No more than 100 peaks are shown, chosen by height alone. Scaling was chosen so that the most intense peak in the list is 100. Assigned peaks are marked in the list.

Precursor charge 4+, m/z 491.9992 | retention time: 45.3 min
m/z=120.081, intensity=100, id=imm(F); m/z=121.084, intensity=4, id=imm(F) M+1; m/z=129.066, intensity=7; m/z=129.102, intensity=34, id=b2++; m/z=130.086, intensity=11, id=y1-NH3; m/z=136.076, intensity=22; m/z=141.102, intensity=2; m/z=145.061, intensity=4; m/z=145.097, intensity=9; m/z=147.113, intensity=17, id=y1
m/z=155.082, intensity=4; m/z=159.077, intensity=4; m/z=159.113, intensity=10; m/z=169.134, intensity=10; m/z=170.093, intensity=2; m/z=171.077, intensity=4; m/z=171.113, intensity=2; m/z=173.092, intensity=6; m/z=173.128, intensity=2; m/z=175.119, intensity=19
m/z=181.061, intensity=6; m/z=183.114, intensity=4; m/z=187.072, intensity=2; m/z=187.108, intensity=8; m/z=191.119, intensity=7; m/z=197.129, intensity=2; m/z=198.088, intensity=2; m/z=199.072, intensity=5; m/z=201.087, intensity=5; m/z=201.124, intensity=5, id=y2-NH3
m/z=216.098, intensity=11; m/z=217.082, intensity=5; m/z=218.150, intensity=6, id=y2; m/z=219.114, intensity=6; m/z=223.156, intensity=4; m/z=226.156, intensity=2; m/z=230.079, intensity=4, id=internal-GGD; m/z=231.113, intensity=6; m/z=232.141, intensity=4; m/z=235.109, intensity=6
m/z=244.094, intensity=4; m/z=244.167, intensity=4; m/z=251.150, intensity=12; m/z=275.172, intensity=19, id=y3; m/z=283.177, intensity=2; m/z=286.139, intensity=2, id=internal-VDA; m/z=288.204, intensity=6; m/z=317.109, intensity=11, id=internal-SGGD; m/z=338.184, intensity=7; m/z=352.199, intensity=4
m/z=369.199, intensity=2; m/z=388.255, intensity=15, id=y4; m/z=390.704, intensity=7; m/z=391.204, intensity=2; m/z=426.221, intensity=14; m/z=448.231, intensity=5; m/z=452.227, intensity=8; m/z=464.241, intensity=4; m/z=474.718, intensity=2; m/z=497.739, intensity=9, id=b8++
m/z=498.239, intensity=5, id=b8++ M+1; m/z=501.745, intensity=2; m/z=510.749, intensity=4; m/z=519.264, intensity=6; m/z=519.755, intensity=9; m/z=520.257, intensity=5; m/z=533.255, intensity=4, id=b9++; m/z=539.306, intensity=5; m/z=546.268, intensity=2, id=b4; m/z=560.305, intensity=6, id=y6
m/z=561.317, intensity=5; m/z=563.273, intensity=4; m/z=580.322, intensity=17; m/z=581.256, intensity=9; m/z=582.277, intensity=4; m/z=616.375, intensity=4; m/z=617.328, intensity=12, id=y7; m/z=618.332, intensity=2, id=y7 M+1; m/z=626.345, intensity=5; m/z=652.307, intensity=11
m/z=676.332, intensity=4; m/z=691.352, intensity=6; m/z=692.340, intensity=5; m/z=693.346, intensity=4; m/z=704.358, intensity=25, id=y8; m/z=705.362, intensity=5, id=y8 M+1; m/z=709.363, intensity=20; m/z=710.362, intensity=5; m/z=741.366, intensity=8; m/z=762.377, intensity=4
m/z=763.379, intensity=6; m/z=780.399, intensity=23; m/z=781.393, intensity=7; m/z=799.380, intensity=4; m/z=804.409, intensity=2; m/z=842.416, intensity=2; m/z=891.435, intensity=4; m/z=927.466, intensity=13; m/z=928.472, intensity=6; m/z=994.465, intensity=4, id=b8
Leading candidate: KKEC(cam)FSVDAPVSGGDIGAK
ID confidence: very high
Mods: carbamidomethylation on C4
Elemental formula: C84H137N23O29S
Calculated mass: 1963.9673 Da
Share of listed intensity explained: 38%
Backbone bonds with an ion: 11 of 18
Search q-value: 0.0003
Species: Treponema denticola
Neutral mass: 1963.968 Da

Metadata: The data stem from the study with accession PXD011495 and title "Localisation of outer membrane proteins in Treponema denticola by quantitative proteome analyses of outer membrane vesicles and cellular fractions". Sample origin: Treponema denticola ATCC 35405. Experimental condition: strain: ATCC 35405. The peptides come from proteins digested with trypsin. MS2 spectra: HCD, acquired on Q Exactive.